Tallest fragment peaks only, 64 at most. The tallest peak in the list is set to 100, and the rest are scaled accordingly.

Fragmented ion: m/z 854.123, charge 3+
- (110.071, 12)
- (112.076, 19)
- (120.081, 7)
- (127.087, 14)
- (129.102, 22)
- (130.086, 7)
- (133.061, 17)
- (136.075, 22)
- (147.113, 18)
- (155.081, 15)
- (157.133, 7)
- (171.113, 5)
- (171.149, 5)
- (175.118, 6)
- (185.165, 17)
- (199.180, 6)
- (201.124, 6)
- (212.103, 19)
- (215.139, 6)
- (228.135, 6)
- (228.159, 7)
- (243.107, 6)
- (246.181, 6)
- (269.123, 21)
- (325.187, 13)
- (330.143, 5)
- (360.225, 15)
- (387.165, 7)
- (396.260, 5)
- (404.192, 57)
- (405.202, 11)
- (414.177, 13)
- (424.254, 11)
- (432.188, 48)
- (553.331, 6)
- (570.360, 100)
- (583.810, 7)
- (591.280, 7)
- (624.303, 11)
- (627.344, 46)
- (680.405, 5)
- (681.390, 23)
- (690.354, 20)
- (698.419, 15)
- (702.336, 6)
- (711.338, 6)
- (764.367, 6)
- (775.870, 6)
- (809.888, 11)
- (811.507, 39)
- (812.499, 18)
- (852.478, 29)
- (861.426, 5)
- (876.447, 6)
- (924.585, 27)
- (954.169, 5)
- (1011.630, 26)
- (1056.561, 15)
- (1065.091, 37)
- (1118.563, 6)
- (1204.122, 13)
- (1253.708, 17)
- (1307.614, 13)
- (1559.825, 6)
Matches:
1) GPGGYPGGIHEVSVNQSLLQPLNVK | 0.99
PTMs: none; Molecular formula: C114H182N32O35; Share of listed intensity explained: 67%; Bonds covered: 14 of 24; Protein's organism: Homo sapiens
Peak identities:
immonium H	110.071
a2	127.087
y1-18	129.102
y1-17	130.086
immonium Y	136.075
y1	147.113
b2	155.081
internal GI	171.113
internal SL	201.124
b3	212.103
internal LN	228.135
internal NQ	243.107
y2	246.181
b4	269.123
internal PLN	325.187
internal NQS	330.143
y3	360.225
a5	404.192
b5-18	414.177
internal PLNV	424.254
b5	432.188
y5-17	553.331
y5	570.360
y6-17	681.390
y6	698.419
b15-18(2+)	702.336
b15(2+)	711.338
b17-18(2+)	809.888
y7	811.507
y8	924.585
y9	1011.630
y20-17(2+)	1056.561
y20(2+)	1065.091
y11	1253.708

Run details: Taxonomy: Homo sapiens. How were the ions fragmented? By HCD.